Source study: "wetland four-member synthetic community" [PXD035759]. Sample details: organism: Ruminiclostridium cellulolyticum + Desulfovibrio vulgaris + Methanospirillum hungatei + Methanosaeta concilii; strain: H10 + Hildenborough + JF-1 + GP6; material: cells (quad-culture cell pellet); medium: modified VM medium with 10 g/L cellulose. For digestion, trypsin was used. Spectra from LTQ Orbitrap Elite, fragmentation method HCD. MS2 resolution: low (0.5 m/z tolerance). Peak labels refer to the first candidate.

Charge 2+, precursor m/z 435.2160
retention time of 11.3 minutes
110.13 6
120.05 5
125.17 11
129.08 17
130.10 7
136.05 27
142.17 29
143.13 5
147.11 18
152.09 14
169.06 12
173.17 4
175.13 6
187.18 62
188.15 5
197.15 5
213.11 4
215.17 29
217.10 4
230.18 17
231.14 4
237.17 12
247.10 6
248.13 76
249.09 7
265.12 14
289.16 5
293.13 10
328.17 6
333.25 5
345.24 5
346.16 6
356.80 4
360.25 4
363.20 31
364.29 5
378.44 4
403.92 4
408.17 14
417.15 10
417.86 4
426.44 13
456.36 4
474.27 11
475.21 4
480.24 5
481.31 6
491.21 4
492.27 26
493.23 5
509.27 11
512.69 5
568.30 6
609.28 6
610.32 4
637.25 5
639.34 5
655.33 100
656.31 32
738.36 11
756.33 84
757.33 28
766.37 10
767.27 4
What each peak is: 147.11 [y1] | 248.13 [y2] | 363.20 [y3] | 492.27 [y4] | 655.33 [y5] | 328.17 [y5^2] | 756.33 [y6] | 215.17 [b2] | 129.08 [y1-H2O] | 230.18 [y2-H2O] | 345.24 [y3-H2O] | 346.16 [y3-NH3] | 474.27 [y4-H2O] | 637.25 [y5-H2O] | 738.36 [y6-H2O] | 197.15 [b2-H2O] | 360.25 [b3-H2O] | 187.18 [a2] | 426.44 [parent-H2O^2] | 136.05 [imm Y] | 364.29 [y3 13C] | 493.23 [y4 13C] | 656.31 [y5 13C] | 757.33 [y6 13C]
Sequences that fit:
1. LTYEDTK | 99%
Chemical formula: C38H60N8O15
Explained intensity: 68%
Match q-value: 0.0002
Organism: Ruminiclostridium cellulolyticum
Order not fixed by the main ion series: none